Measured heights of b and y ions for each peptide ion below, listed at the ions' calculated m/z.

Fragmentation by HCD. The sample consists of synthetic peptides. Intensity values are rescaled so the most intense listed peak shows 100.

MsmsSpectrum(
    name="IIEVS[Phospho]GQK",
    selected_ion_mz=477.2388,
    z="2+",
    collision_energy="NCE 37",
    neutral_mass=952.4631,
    mzs=[147.113, 227.175, 275.171, 332.193, 727.302, 840.386],
    intensities=[100, 41, 17, 39, 10, 9],
    assignment=["y1", "b2", "y2", "y3", "y6", "y7"]
)

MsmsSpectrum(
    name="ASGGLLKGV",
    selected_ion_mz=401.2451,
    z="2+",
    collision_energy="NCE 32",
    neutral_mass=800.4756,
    mzs=[118.086, 159.076, 175.108, 265.189, 273.119, 293.700, 303.203, 322.211, 365.727, 386.203, 416.287, 529.371, 586.392, 643.414, 684.404, 730.446],
    intensities=[11, 49, 12, 7, 5, 2, 100, 2, 3, 3, 55, 9, 24, 43, 3, 18],
    assignment=["y1", "b2", "y2", "y5^2", "b4", "y6^2", "y3", "y7^2", "y8^2", "b5", "y4", "y5", "y6", "y7", "b8", "y8"]
)

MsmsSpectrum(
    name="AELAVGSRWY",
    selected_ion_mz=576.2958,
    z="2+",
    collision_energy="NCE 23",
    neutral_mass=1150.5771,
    mzs=[182.081, 201.087, 314.171, 368.160, 384.195, 385.208, 392.719, 476.256, 484.277, 485.759, 524.262, 541.298, 611.294, 668.315, 767.383, 784.431, 838.421, 951.505, 970.510],
    intensities=[8, 29, 35, 5, 3, 39, 2, 18, 26, 3, 4, 3, 11, 100, 60, 11, 42, 21, 8],
    assignment=["y1", "b2", "b3", "y2", "y6^2", "b4", "b8^2", "y8^2", "b5", "b9^2", "y3", "b6", "y4", "y5", "y6", "b8", "y7", "y8", "b9"]
)

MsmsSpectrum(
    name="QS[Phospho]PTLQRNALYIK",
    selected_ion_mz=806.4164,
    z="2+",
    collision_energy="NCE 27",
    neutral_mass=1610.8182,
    mzs=[147.113, 260.197, 296.064, 423.260, 503.296, 536.344, 538.748, 559.838, 595.290, 607.381, 658.888, 676.822, 721.424, 733.364, 742.387, 877.525, 1005.584, 1118.668, 1219.716, 1316.769],
    intensities=[18, 19, 2, 19, 2, 5, 2, 2, 7, 3, 100, 9, 2, 6, 5, 5, 10, 3, 2, 5],
    assignment=["y1", "y2", "b2", "y3", "y8^2", "y4", "b9^2", "y9^2", "b10^2", "y5", "y11^2", "b11^2", "y6", "b12^2", "y12^2", "y7", "y8", "y9", "y10", "y11"]
)

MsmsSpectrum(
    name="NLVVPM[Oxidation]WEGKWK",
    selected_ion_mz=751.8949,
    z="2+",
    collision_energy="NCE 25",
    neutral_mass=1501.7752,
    mzs=[147.113, 228.134, 327.203, 333.192, 426.271, 518.309, 539.263, 588.797, 638.331, 694.873, 833.430, 980.466, 1042.503, 1077.519, 1176.587, 1275.655],
    intensities=[2, 37, 86, 3, 33, 3, 18, 13, 21, 3, 2, 2, 2, 100, 34, 13],
    assignment=["y1", "b2", "b3", "y2", "b4", "y4", "y8^2", "y9^2", "y10^2", "y11^2", "y6", "y7", "b9", "y8", "y9", "y10"]
)

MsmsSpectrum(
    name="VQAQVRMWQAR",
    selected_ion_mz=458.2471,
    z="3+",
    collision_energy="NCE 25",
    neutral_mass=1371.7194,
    mzs=[228.134, 424.221, 473.756, 537.785, 573.303, 637.333],
    intensities=[8, 2, 3, 7, 100, 45],
    assignment=["b2", "y6^2", "y7^2", "y8^2", "y9^2", "y10^2"]
)

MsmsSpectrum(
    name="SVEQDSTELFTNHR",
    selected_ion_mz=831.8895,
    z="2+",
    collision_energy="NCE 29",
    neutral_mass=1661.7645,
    mzs=[175.119, 187.108, 312.178, 316.150, 426.221, 527.268, 552.775, 559.236, 610.289, 674.337, 738.839, 787.421, 916.464, 1017.511, 1104.543, 1219.570, 1347.629, 1476.671],
    intensities=[31, 51, 20, 28, 26, 65, 12, 11, 8, 100, 48, 71, 57, 43, 80, 95, 31, 22],
    assignment=["y1", "b2", "y2", "b3", "y3", "y4", "y9^2", "b5", "y10^2", "y5", "y12^2", "y6", "y7", "y8", "y9", "y10", "y11", "y12"]
)

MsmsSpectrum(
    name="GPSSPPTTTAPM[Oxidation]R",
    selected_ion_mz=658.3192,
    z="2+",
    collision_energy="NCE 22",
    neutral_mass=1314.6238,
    mzs=[155.081, 242.114, 329.146, 419.207, 426.198, 490.244, 494.250, 537.766, 581.282, 591.292, 624.299, 629.808, 692.340, 725.346, 826.394, 890.440, 897.431, 987.493, 1074.525, 1161.557],
    intensities=[3, 3, 14, 6, 4, 3, 100, 9, 1, 3, 1, 2, 2, 2, 2, 11, 3, 27, 2, 3],
    assignment=["b2", "b3", "b4", "y3", "b5", "y4", "y9^2", "y10^2", "y11^2", "y5", "b7", "y12^2", "y6", "b8", "b9", "y8", "b10", "y9", "y10", "y11"]
)

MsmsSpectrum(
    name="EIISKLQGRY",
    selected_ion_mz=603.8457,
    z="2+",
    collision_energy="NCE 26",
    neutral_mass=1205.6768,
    mzs=[182.081, 243.134, 356.218, 382.724, 395.204, 426.240, 443.250, 482.782, 513.309, 523.262, 539.324, 571.345, 636.346, 684.429, 764.441, 812.488, 851.473, 964.557],
    intensities=[25, 60, 15, 11, 23, 35, 8, 92, 14, 36, 21, 4, 82, 10, 29, 4, 100, 48],
    assignment=["y1", "b2", "b3", "y6^2", "y3", "y7^2", "b4", "y8^2", "b9^2", "y4", "y9^2", "b5", "y5", "b6", "y6", "b7", "y7", "y8"]
)

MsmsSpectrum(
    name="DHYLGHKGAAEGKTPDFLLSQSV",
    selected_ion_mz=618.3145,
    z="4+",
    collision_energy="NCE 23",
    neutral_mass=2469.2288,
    mzs=[118.086, 205.118, 253.093, 416.156, 426.212, 490.241, 525.759, 529.241, 608.960, 617.838, 646.655, 682.839, 684.350, 713.360, 733.363, 756.047, 785.057, 969.479, 1026.021, 1069.537],
    intensities=[32, 55, 13, 3, 6, 3, 3, 3, 13, 100, 39, 3, 42, 23, 6, 19, 10, 16, 10, 6],
    assignment=["y1", "y2", "b2", "b3", "b7^2", "b9^2", "b10^2", "b4", "b17^3", "y11^2", "b18^3", "b13^2", "b19^3", "b20^3", "b14^2", "b21^3", "b22^3", "b18^2", "b19^2", "b20^2"]
)

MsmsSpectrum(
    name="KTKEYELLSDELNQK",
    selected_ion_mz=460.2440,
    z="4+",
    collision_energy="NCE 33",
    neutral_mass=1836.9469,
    mzs=[147.113, 195.111, 230.150, 251.653, 275.171, 325.679, 358.245, 389.214, 446.742, 487.287, 502.298, 503.284, 546.800, 604.314, 631.341, 650.351, 668.835, 746.368, 779.393, 833.400, 892.477, 1005.562, 1207.620],
    intensities=[21, 4, 8, 9, 20, 2, 4, 100, 46, 4, 59, 23, 3, 20, 15, 5, 3, 8, 15, 4, 27, 5, 3],
    assignment=["y1", "y3^2", "b2", "y4^2", "y2", "b5^2", "b3", "y3", "b7^2", "b4", "y4", "b8^2", "b9^2", "b10^2", "y5", "b5", "b11^2", "y6", "b6", "y7", "b7", "b8", "b10"]
)